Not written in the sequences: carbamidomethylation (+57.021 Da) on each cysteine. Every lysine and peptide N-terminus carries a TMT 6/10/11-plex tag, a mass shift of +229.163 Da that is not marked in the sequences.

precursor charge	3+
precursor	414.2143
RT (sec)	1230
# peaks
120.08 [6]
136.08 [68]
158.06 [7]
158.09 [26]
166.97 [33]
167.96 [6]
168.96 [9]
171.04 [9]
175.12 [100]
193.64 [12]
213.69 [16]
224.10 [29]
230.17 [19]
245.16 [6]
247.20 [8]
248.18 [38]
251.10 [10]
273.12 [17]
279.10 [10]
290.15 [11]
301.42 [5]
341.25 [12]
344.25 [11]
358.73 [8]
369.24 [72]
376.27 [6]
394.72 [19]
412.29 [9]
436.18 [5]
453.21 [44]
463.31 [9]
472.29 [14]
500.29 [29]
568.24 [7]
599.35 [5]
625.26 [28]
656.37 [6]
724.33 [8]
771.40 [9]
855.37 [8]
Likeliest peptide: RMVGDYDR
Match confidence: 99%
Calculated mass: 1239.6233 Da
Precursor mass error: -1.8 ppm
Explained intensity: 59%
Protein match: Occludin (Ocln, Q61146)
Location: 511-518
Neutral mass: 1239.621 Da
Fragment matches: immonium Y (136.08), y1-NH3 (158.09), y1 (175.12), b1^2 (193.64), cleaved tag (230.17), int(DY-CO) (251.10), y2-NH3 (273.12), int(DY) (279.10), y2 (290.15), b5^2 (394.72), y3-NH3 (436.18), y3 (453.21), b2-NH3 (500.29), y4 (568.24), b3-NH3 (599.35), y5 (625.26), b4-NH3 (656.37), y6 (724.33), b5-NH3 (771.40), y7 (855.37)

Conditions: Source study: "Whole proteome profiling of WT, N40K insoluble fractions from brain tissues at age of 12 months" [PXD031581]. The sample material stems from Mus musculus. Conditions of this sample: run type: fraction series; material: hippocampus; time: 12 months of age; extract: RIPA-insoluble fraction (8 M urea, 2% SDS); tmt mix: wild type and N40K transgenic; fraction: 36. Cleavage enzyme: trypsin. The peptide ions were fragmented by HCD; the mass spectrometer was Q Exactive HF.